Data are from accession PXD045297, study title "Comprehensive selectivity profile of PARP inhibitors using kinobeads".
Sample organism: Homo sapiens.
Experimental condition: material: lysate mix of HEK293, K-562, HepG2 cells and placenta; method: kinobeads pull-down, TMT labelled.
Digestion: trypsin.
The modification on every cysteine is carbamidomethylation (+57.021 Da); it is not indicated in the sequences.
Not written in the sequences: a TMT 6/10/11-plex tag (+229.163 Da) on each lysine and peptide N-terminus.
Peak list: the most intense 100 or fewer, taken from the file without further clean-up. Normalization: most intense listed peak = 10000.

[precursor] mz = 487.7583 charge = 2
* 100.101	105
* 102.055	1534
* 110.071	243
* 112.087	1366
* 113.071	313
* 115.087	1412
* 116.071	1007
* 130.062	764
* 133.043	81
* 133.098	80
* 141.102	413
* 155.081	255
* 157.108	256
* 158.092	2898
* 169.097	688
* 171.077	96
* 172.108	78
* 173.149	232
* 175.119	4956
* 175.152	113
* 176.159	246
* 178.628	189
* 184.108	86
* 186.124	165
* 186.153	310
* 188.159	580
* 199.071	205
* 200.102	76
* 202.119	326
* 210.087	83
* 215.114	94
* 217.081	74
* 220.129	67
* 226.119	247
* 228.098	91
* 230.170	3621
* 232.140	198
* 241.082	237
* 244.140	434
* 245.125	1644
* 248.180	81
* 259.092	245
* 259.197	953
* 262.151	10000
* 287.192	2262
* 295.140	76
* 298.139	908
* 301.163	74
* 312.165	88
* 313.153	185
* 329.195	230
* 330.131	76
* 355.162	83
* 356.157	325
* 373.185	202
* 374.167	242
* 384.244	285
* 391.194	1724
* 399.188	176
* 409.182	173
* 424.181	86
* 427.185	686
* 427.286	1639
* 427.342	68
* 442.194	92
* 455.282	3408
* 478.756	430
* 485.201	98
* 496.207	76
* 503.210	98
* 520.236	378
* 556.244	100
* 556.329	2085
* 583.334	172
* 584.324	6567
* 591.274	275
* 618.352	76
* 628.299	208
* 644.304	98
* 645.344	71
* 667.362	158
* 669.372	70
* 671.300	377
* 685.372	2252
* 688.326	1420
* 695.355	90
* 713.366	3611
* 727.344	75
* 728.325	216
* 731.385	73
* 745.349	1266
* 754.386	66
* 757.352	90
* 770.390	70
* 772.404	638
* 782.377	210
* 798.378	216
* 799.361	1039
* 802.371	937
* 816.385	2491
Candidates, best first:
- GPAEESR, 98%
Error: -1.1 ppm
Matched intensity: 77%
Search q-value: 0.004
From protein: Tyrosine-protein kinase ABL1 (ABL1, P00519)
Organism: Homo sapiens
Stretches of unproven order: none
Peak assignments: 102.055 E immonium; 112.087 R-NH3 immonium; 141.102 int(PA-CO); 157.108 y(1)-H2O; 158.092 y(1)-NH3; 169.097 int(PA); 175.119 y(1); 199.071 int(ES-H2O); 217.081 int(ES); 230.170 cleaved tag; 241.082 int(EE-H2O); 244.140 y(2)-H2O; 245.125 y(2)-NH3; 259.092 int(EE); 259.197 a(1); 262.151 y(2); 287.192 b(1); 298.139 int(PAE); 330.131 int(AEE); 373.185 y(3)-H2O; 374.167 y(3)-NH3; 384.244 b(2); 391.194 y(3); 427.185 int(PAEE); 427.286 a(3); 455.282 b(3); 478.756 p-H2O++; 503.210 y(4)-NH3; 520.236 y(4); 556.329 a(4); 584.324 b(4); 591.274 y(5); 671.300 y(6)-NH3; 685.372 a(5); 688.326 y(6); 695.355 b(5)-H2O; 713.366 b(5)